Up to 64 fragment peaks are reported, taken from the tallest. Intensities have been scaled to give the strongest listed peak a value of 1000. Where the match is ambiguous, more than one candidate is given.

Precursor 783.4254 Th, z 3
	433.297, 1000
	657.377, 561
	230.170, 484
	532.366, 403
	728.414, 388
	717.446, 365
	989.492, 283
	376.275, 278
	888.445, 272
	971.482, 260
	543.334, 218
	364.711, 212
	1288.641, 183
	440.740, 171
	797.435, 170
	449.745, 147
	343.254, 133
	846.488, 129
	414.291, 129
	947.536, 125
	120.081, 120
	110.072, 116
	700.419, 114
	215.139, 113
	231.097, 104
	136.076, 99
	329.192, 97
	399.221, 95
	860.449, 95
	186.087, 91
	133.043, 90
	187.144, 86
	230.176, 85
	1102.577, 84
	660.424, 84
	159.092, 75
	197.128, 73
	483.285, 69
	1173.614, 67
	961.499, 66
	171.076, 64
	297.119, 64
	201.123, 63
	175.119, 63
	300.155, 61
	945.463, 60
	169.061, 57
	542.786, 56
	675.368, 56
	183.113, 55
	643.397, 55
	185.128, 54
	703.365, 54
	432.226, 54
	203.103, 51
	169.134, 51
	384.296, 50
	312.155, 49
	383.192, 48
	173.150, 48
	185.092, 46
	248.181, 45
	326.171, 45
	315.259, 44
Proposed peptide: (+229.16)-LAENAC(+57.02)TLADLTEGQVGK(+229.16) (near certain)
Molecular formula: C94[13C]8H172N24[15N]2O34S
Calculated monoisotopic mass: 2347.2459 Da
Precursor error: +3.6 ppm
Bond coverage: 17 of 17
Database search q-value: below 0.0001
From protein: DNA-directed RNA polymerase III subunit RPC4 (POLR3D, P05423)
Protein positions: 311-328
Protein's organism: Homo sapiens
Residues the ladder does not order: none
Labelled peaks:
	433.297, 1000 = y2
	657.377, 561 = b4
	230.170, 484 = intact tag
	532.366, 403 = y3
	728.414, 388 = b5
	717.446, 365 = y5
	989.492, 283 = b7
	376.275, 278 = y1
	888.445, 272 = b6
	971.482, 260 = b7-H2O
	543.334, 218 = b3
	364.711, 212 = ?
	1288.641, 183 = b10
	440.740, 171 = ?
	797.435, 170 = ?
	449.745, 147 = ?
	343.254, 133 = b1
	846.488, 129 = y6
	414.291, 129 = b2
	947.536, 125 = y7
	120.081, 120 = ?
	110.072, 116 = ?
	700.419, 114 = y5-NH3
	215.139, 113 = int(TL)
	231.097, 104 = int(TE)
	136.076, 99 = ?
	329.192, 97 = ?
	399.221, 95 = ?
	860.449, 95 = a6
	186.087, 91 = int(NA)
	133.043, 90 = Imm-C(cam)
	187.144, 86 = int(TL-CO)
	230.176, 85 = ?
	1102.577, 84 = b8
	660.424, 84 = y4
	159.092, 75 = ?
	197.128, 73 = int(TL-H2O)
	483.285, 69 = ?
	1173.614, 67 = b9
	961.499, 66 = a7
	171.076, 64 = ?
	297.119, 64 = ?
	201.123, 63 = ?
	175.119, 63 = ?
	300.155, 61 = int(LAD)
	945.463, 60 = ?
	169.061, 57 = ?
	542.786, 56 = ?
	675.368, 56 = ?
	183.113, 55 = ?
	643.397, 55 = y4-NH3
	185.128, 54 = int(LA)
	703.365, 54 = ?
	432.226, 54 = ?
	203.103, 51 = int(TE-CO)
	169.134, 51 = ?
	384.296, 50 = ?
	312.155, 49 = ?
	383.192, 48 = ?
	173.150, 48 = ?
	185.092, 46 = ?
	248.181, 45 = ?
	326.171, 45 = ?
	315.259, 44 = a1

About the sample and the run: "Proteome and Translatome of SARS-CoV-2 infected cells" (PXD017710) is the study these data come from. The sample under study is from Homo sapiens. Sample conditions: run type: fraction series; material: cells; fraction: 4. Proteins were digested with trypsin. Setup: Q Exactive HF, HCD.